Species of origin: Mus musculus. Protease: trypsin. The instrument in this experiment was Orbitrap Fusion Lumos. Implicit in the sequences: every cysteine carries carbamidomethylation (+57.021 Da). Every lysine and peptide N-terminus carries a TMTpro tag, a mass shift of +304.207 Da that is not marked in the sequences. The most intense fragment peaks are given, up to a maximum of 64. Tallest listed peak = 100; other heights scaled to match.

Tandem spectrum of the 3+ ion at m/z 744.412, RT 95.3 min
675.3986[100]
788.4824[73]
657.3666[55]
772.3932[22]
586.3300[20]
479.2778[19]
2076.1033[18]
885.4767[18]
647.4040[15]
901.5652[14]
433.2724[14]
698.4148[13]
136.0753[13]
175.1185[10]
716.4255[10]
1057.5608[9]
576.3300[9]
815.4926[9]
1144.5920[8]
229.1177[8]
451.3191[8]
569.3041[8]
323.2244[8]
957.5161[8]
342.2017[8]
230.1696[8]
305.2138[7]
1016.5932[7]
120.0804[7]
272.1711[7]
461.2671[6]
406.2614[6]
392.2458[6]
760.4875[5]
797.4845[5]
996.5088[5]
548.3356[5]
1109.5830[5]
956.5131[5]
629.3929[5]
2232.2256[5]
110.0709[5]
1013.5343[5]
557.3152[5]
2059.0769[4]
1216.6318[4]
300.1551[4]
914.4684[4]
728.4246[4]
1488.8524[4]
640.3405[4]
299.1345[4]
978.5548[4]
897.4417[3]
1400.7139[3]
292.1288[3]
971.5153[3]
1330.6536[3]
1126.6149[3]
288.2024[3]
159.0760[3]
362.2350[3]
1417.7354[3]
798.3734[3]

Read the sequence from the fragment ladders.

The precursor appears at m/z 744.412 with charge 3+; its neutral mass is 2230.214 Da.

Take water plus a proton (19.018) as the start and read the y series from the C-terminus:
y1 175.1185: +156.1007 = R
y2 288.2024: +113.0839 = L/I
y 586.3300: +298.1276 = an unassigned stretch
y 657.3666: +71.0366 = A
y 772.3932: +115.0266 = D
y 885.4767: +113.0835 = L/I
y 956.5131: +71.0364 = A
y 1057.5608: +101.0477 = T
y 1144.5920: +87.0312 = S
y 1330.6536: +186.0616 = a gap (could be W, or A + D, or E + G, in either order)
How far from the last y ion to MH+? 900.57 = an unassigned stretch

With a proton (1.007) as the starting point, the b ladder from the N-terminus reads:
b1 392.2458: +391.2385 = S with the terminal +304.21
b2 479.2778: +87.0320 = S
b3 576.3300: +97.0522 = P
b4 675.3986: +99.0686 = V
b5 788.4824: +113.0838 = L/I
b6 901.5652: +113.0828 = L/I
b7 1016.5932: +115.0280 = D

The complement of y 1144.5920 lies 71.04 from b 1016.5932: A

From these steps alone: SSPVLLDASTALDA[298.1276 Da]LR. L is written for L/I.

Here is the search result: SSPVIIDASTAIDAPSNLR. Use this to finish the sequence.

298.1276 = PSN (calculated 298.128)
The peptide's calculated mass is 2230.213 Da.

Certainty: near certain, 99%
Identified fragments: 175.1185 = y1; 288.2024 = y2; 586.3300 = y5; 657.3666 = y6; 772.3932 = y7; 885.4767 = y8; 956.5131 = y9; 1057.5608 = y10; 1144.5920 = y11; 1330.6536 = y13; 392.2458 = b1; 479.2778 = b2; 576.3300 = b3; 675.3986 = b4; 788.4824 = b5; 901.5652 = b6; 1016.5932 = b7; 569.3041 = y5-17; 640.3405 = y6-17; 461.2671 = b2-18; 548.3356 = a3; 647.4040 = a4; 760.4875 = a5; 159.0760 = int(AS); 229.1177 = int(ID); 299.1345 = int(PSN); 300.1551 = int(IDA); 342.2017 = int(IID); 305.2138 = intact tag